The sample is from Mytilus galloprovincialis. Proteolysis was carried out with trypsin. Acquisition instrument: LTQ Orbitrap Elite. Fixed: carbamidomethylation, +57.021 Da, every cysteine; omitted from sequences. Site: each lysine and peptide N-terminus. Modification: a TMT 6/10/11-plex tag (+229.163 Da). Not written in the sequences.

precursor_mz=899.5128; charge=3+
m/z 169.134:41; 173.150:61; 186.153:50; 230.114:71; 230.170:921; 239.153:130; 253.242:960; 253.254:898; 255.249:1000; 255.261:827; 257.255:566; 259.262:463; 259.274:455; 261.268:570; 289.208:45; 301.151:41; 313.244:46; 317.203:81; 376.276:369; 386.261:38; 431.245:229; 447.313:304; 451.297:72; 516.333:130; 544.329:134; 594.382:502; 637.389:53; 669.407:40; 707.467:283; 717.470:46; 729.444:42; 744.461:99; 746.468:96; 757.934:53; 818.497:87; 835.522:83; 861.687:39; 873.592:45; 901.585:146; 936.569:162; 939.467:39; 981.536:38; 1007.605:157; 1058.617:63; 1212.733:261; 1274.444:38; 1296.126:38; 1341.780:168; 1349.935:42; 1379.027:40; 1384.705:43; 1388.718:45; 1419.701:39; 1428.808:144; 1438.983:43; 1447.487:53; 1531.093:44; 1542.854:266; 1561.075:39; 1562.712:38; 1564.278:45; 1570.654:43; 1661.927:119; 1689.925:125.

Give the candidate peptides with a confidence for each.
1. SNIKPVDESNFATQLFAK, 99%

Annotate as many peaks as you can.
{"376.276": "y1+", "447.313": "y2+", "594.382": "y3+", "707.467": "y4+", "835.522": "y5+", "936.569": "y6+", "1007.605": "y7+", "317.203": "b1+", "431.245": "b2+", "544.329": "b3+", "901.585": "b4+", "451.297": "b4++", "1212.733": "b7+", "1341.780": "b8+", "1428.808": "b9+", "1542.854": "b10+", "1689.925": "b11+", "818.497": "y5-NH3+", "289.208": "a1+", "516.333": "a3+", "873.592": "a4+", "1661.927": "a11+", "301.151": "int. ATQ", "230.170": "whole tag"}

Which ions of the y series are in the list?
y1, y2, y3, y4, y5, y6 and y7.

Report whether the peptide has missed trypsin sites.
The peptide contains none.

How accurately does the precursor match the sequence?
From the calculated m/z, 899.5124, an error of +0.5 ppm follows.